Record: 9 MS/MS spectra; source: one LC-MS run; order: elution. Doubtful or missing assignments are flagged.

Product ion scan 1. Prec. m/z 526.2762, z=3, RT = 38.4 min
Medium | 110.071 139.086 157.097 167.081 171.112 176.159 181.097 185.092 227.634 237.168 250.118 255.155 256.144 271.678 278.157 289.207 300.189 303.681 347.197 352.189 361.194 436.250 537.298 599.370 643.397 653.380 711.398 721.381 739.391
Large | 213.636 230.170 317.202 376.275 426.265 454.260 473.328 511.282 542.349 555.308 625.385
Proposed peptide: (tmt)-SHTPSPTS(ph)PK(tmt) (prob. 0.98)
Chemical formula: C60[13C]8H112N15[15N]2O23P; Monoisotopic mass: 1575.8064 Da; Mass error: +0.3 ppm; Protein's organism: Homo sapiens; Residues whose order the peaks leave open: P4-S5, P6-S8
Peaks accounted for: 473.328 = y2; 230.170 = whole tag; 454.260 = b2; 542.349 = y3-H3PO4; 376.275 = y1; 555.308 = b3; 317.202 = b1; 426.265 = a2; 157.097 = internal PS-CO; 237.168 = y2²⁺; 227.634 = b2²⁺; 537.298 = b3-H2O; 167.081 = internal PS-H2O; 110.071 = H immonium; 361.194 = b5-H2O²⁺; 185.092 = internal PS; 739.391 = b5; 278.157 = b3²⁺; 271.678 = y3-H3PO4²⁺; 721.381 = b5-H2O; 436.250 = b2-H2O; 643.397 = y4-H3PO4; 289.207 = a1; 711.398 = a5

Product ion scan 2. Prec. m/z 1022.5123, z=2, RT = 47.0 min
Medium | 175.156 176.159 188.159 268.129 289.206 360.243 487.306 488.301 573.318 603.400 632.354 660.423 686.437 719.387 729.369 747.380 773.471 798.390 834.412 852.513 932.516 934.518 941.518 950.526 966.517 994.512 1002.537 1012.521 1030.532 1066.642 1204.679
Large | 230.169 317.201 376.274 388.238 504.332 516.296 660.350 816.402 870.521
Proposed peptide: (tmt)-SAQGSSSPVPS(ph)M(ox)VQK(tmt) (prob. 0.55); alternatively (tmt)-SAQGSSS(ph)PVPSM(ox)VQK(tmt) (prob. 0.45)
Protein's organism: Homo sapiens
Peaks accounted for for the first candidate: 230.169 = whole tag; 816.402 = b7-H2O; 376.274 = y1; 504.332 = y2; 660.350 = b5; 516.296 = b3; 388.238 = b2; 317.201 = b1; 573.318 = b4; 834.412 = b7; 603.400 = y3; 1030.532 = b9; 632.354 = a5; 747.380 = b6; 686.437 = y4-CH4SO; 488.301 = a3; 360.243 = a2; 289.206 = a1; 1012.521 = b9-H2O; 1002.537 = a9; 487.306 = y2-NH3; 729.369 = b6-H2O; 719.387 = a6

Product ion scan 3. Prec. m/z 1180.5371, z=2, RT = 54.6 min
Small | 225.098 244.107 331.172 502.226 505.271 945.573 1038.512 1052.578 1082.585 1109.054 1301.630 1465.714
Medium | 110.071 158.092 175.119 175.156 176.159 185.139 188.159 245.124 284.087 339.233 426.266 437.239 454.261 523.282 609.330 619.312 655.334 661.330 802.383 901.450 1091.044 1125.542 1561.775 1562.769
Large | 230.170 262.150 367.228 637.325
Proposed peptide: (tmt)-HSSNPPLES(ph)HVGWVM(ox)DSR (prob. 0.85)
Chemical formula: C95[13C]4H152N28[15N]O34PS; Monoisotopic mass: 2359.0619 Da; Mass error: -1.0 ppm; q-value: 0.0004; Protein's organism: Homo sapiens; Residues whose order the peaks leave open: S3-N4, P5-D16
Peaks accounted for: 230.170 = whole tag; 262.150 = y2; 367.228 = b1; 637.325 = b4-H2O; 339.233 = a1; 655.334 = b4; 523.282 = b3-H2O; 454.261 = b2; 175.119 = y1; 110.071 = H immonium; 802.383 = y7-CH4SO; 158.092 = y1-NH3; 245.124 = y2-NH3; 901.450 = y8-CH4SO; 437.239 = internal PPLE; 426.266 = a2; 1038.512 = y9-CH4SO; 244.107 = internal GW

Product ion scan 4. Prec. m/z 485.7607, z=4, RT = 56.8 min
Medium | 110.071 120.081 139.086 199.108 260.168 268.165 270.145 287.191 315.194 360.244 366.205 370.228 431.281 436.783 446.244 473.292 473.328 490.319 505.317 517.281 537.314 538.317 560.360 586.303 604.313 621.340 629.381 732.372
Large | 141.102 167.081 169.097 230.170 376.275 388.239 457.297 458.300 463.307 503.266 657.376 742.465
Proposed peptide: (tmt)-GTDTQTPAVLS(ph)PSK(tmt) (prob. 0.99)
Chemical formula: C75[13C]8H141N18[15N]2O30P; Monoisotopic mass: 1939.0069 Da; Mass error: +3.5 ppm; Protein's organism: Homo sapiens; Residues whose order the peaks leave open: T6-S11
Peaks accounted for: 503.266 = b3; 463.307 = y2; 169.097 = internal PA; 376.275 = y1; 230.170 = whole tag; 742.465 = y5-H3PO4; 141.102 = internal PA-CO; 388.239 = b2; 604.313 = b4; 732.372 = b5; 586.303 = b4-H2O; 287.191 = b1; 560.360 = y3; 360.244 = a2; 315.194 = y4-H3PO4²⁺; 268.165 = internal PAV; 370.228 = b2-H2O; 270.145 = internal TPA; 505.317 = y8-H3PO4²⁺; 199.108 = internal TP; 629.381 = y4-H3PO4

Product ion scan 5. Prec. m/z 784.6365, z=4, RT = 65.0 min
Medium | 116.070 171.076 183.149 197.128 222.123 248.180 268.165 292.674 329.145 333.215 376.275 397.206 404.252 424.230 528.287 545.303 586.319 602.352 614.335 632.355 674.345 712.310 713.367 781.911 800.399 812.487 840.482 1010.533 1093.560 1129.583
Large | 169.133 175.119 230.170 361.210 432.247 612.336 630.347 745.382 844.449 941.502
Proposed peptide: (tmt)-MAPTPIPTRS(ph)PSDSSTASTPVAEQIER (prob. 0.80); alternatively (tmt)-MAPTPIPT(ph)RSPSDSSTASTPVAEQIER (prob. 0.15)
Protein's organism: Homo sapiens
Peaks accounted for for the first candidate: 941.502 = y8; 630.347 = b4; 432.247 = b2; 745.382 = y6; 612.336 = b4-H2O; 230.170 = whole tag; 169.133 = internal PV-CO; 361.210 = b1; 175.119 = y1; 844.449 = y7; 197.128 = internal PV; 632.355 = b10-H3PO4²⁺; 840.482 = b6; 545.303 = y4; 674.345 = y5; 812.487 = a6; 333.215 = a1; 404.252 = a2; 329.145 = internal AEQ; 781.911 = b13-H3PO4²⁺; 1129.583 = y10; 602.352 = a4; 268.165 = internal PVA; 397.206 = internal PVAE

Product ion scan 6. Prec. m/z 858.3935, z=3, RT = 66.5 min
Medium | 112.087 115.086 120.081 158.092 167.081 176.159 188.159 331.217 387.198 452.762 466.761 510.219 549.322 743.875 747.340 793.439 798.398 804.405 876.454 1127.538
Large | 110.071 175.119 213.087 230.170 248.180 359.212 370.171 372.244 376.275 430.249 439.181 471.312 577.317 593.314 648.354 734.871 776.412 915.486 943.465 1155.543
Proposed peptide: (tmt)-EAFAQRPSS(ph)APDLM(ox)C(cam)LSPDR (prob. 0.60); alternatively (tmt)-EAFAQRPS(ph)SAPDLM(ox)C(cam)LSPDR (prob. 0.40)
Protein's organism: Homo sapiens
Peaks accounted for for the first candidate: 175.119 = y1; 230.170 = whole tag; 943.465 = y8-CH4SO; 577.317 = b3; 648.354 = b4; 776.412 = b5; 734.871 = b12-H3PO4²⁺; 359.212 = b1; 370.171 = y3-NH3; 430.249 = b2; 915.486 = b6-NH3; 1155.543 = y10-CH4SO; 439.181 = y7-NH3²⁺; 593.314 = b9-H3PO4²⁺; 213.087 = internal PD; 387.198 = y3; 120.081 = F immonium; 112.087 = R-NH3 immonium; 466.761 = b6²⁺; 158.092 = y1-NH3; 331.217 = a1; 747.340 = y6; 549.322 = a3

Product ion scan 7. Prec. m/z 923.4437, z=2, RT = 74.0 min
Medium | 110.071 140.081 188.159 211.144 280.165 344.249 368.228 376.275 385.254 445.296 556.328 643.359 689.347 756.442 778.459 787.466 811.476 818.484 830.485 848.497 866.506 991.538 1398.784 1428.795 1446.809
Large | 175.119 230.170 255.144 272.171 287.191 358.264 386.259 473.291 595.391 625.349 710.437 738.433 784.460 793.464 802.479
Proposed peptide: (tmt)-GVSM(ox)S(ph)LPSS(ph)PLLPR (prob. 0.80); alternatively (tmt)-GVSM(ox)S(ph)LPS(ph)SPLLPR (prob. 0.15)
Protein's organism: Homo sapiens
Peaks accounted for for the first candidate: 595.391 = y5; 272.171 = y2; 255.144 = y2-NH3; 358.264 = a2; 230.170 = whole tag; 287.191 = b1; 386.259 = b2; 175.119 = y1; 473.291 = b3; 848.497 = y8-H3PO4; 689.347 = b5-H3PO4; 385.254 = y3; 445.296 = a3; 211.144 = internal LP; 368.228 = y3-NH3; 556.328 = b4-CH4SO

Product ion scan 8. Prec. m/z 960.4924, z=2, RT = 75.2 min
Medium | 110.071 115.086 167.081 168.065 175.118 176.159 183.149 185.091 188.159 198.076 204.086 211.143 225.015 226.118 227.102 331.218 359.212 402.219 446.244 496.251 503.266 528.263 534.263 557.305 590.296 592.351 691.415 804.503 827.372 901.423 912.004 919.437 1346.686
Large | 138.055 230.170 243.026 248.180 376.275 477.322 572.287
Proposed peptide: (tmt)-ESGSPYS(ph)VLVDTK(tmt) (prob. 0.75); alternatively (tmt)-ESGS(ph)PYSVLVDTK(tmt) (prob. 0.25)
Protein's organism: Homo sapiens
Peaks accounted for for the first candidate: 230.170 = whole tag; 477.322 = y2; 572.287 = b4-H2O; 376.275 = y1; 359.212 = b1; 446.244 = b2; 592.351 = y3; 804.503 = y5; 331.218 = a1; 503.266 = b3; 919.437 = b7-H3PO4; 590.296 = b4; 691.415 = y4

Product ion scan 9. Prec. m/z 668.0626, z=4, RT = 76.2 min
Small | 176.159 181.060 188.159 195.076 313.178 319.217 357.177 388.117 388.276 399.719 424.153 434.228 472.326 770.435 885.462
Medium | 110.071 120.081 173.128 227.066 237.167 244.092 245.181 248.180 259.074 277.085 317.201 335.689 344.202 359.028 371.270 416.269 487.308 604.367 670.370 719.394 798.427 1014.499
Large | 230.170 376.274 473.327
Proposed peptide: (tmt)-SVAS(ph)NQSEM(ox)EFSSLQDMPK(tmt) (prob. 0.99)
Chemical formula: C103[13C]8H180N25[15N]2O42PS2; Monoisotopic mass: 2668.2167 Da; Mass error: +1.7 ppm; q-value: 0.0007; Protein's organism: Homo sapiens; Residues whose order the peaks leave open: S4-Q15
Peaks accounted for: 473.327 = y2; 376.274 = y1; 230.170 = whole tag; 120.081 = F immonium; 798.427 = b6-H3PO4; 416.269 = b2; 670.370 = b5-H3PO4; 237.167 = y2²⁺; 277.085 = internal EM(ox); 1014.499 = b8-H3PO4; 259.074 = internal EM(ox)-H2O; 604.367 = y3; 317.201 = b1; 244.092 = internal QD; 719.394 = y4; 487.308 = b3; 885.462 = b7-H3PO4; 388.276 = a2; 357.177 = internal LQD; 424.153 = internal M(ox)EF

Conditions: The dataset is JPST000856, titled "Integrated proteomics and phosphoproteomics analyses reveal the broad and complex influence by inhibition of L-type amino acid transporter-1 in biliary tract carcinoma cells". Organism of origin: Homo sapiens. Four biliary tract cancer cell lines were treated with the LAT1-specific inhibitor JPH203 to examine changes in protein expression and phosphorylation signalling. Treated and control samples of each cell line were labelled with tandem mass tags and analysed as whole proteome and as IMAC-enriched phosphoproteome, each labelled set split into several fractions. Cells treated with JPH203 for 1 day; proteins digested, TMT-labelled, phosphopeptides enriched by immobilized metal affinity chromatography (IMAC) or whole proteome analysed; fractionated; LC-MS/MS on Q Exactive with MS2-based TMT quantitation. Sample conditions: strain: KKU-100; material: biliary tract cancer cells; extract: IMAC phosphopeptide enrichment. Proteins were subjected to digestion with trypsin. The mass spectrometer was Q Exactive.